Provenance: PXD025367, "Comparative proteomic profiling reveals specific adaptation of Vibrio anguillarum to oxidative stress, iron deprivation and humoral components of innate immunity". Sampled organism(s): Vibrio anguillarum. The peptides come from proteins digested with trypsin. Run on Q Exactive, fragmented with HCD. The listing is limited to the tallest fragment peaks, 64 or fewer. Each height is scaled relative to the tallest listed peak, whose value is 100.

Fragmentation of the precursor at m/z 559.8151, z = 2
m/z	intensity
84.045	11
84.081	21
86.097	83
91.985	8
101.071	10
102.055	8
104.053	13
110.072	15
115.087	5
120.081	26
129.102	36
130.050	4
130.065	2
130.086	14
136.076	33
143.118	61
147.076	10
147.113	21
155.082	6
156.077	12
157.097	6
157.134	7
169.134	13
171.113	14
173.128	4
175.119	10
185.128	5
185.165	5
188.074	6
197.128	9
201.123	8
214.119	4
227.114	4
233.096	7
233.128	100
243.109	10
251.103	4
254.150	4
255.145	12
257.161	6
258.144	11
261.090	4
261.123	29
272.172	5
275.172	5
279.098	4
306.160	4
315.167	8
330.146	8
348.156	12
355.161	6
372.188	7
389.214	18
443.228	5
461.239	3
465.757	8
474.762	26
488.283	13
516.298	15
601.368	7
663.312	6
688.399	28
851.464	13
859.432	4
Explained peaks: {"147.113": "y1 +K", "275.172": "y2 +Q", "389.214": "y3 +N", "488.283": "y4 +V", "601.368": "y5 +I", "688.399": "y6 +S", "851.464": "y7 +Y", "474.762": "y8++ +P", "171.113": "b2 +GL", "129.102": "y1-H2O", "130.086": "y1-NH3", "257.161": "y2-H2O", "258.144": "y2-NH3", "372.188": "y3-NH3", "465.757": "y8-H2O++", "143.118": "a2", "173.128": "int SI-CO", "201.123": "int SI", "214.119": "int VN", "233.128": "int PY-CO", "243.109": "int NQ", "251.103": "int YS", "261.123": "int PY", "330.146": "int PYS-H2O", "348.156": "int PYS", "461.239": "int LPYS", "84.045": "imm Q-NH3", "84.081": "imm K-NH3", "86.097": "imm L/I", "101.071": "imm Q", "136.076": "imm Y"}
Best match: GLPYSIVNQK
Reliability: very strong
Elemental formula: C51H83N13O15; Theoretical neutral mass: 1117.6132 Da; Intensity explained: 71%; Bond coverage: 8 of 9; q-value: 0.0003; Protein match: DNA-directed RNA polymerase subunit beta' (rpoC, A0A191W0Z3); Protein positions: 586-595; Measured neutral mass: 1117.616 Da; Order taken from the database: G1-L2